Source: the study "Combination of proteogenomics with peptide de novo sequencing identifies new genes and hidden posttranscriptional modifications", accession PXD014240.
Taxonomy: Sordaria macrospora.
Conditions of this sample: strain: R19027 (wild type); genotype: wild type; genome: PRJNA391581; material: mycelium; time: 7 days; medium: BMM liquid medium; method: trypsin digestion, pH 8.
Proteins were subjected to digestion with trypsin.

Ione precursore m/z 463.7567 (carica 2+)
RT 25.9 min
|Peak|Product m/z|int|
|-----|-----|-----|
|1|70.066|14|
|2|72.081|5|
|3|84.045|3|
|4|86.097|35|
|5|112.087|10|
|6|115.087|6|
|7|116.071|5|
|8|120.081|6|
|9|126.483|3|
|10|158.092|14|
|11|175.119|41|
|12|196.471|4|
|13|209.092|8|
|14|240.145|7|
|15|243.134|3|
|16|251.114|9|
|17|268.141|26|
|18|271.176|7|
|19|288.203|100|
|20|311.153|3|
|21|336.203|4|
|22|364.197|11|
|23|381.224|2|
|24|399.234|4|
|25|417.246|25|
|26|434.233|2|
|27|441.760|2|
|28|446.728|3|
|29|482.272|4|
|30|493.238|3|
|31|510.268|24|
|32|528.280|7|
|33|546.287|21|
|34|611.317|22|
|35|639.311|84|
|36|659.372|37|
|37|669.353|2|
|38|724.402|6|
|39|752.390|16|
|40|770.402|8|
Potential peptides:
  [Gln->pyro-Glu]-QRLEELR: 95%
Theoretical neutral mass: 925.4981 Da; Error: +0.8 ppm; Precursor neutral mass: 925.499 Da
Ion assignments:
| m/z | ion |
|---|---|
| 175.119 | y1 |
| 288.203 | y2 |
| 417.246 | y3 |
| 546.287 | y4 |
| 659.372 | y5 |
| 268.141 | b2 |
| 381.224 | b3 |
| 510.268 | b4 |
| 639.311 | b5 |
| 752.390 | b6 |
| 158.092 | y1-NH3 |
| 271.176 | y2-NH3 |
| 399.234 | y3-H2O |
| 528.280 | y4-H2O |
| 251.114 | b2-NH3 |
| 364.197 | b3-NH3 |
| 493.238 | b4-NH3 |
| 311.153 | b5-H2O²⁺ |
| 84.045 | a1 |
| 240.145 | a2 |
| 482.272 | a4 |
| 611.317 | a5 |
| 724.402 | a6 |
| 243.134 | int(LE) |
| 86.097 | imm. L/I |
| 112.087 | imm. R-NH3 |